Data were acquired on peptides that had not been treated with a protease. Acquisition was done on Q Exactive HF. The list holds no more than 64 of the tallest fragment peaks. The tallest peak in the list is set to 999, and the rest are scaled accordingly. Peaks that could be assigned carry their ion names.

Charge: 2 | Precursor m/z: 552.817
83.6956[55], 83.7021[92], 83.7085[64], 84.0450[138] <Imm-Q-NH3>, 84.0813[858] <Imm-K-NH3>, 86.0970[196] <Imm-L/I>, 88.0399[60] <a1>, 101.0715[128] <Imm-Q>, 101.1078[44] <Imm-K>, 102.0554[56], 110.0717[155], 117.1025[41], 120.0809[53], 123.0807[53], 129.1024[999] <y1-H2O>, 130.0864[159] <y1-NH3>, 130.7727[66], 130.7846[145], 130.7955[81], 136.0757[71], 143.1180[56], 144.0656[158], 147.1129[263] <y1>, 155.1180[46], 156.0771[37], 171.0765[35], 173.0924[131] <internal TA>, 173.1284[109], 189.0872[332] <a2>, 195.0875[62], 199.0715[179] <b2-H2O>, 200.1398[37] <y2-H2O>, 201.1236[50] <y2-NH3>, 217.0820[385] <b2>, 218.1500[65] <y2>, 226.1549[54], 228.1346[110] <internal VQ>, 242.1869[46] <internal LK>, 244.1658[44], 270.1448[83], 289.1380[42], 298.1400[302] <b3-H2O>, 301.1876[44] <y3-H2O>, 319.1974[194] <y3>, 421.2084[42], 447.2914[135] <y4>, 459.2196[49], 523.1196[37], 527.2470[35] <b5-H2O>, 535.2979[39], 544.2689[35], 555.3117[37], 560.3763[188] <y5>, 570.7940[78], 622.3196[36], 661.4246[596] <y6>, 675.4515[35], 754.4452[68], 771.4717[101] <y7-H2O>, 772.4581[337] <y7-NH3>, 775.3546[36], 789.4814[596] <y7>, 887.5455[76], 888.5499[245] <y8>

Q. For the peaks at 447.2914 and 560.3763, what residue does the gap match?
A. Measured gap 113.0849 versus residue mass 113.0841: a match to leucine or isoleucine (L/I).

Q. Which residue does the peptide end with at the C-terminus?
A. Lysine, symbol K.

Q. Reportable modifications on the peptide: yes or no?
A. None.

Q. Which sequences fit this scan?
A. DTVQTLKTAK
Confidence: 0.99

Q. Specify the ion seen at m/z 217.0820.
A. The annotation at m/z 217.0820 is b2, which stands for the first 2 residues (DT), charge 1+.

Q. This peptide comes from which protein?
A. S1 RNA-binding domain-containing protein 1 (SRBD1, Q8N5C6), residues 106 to 115.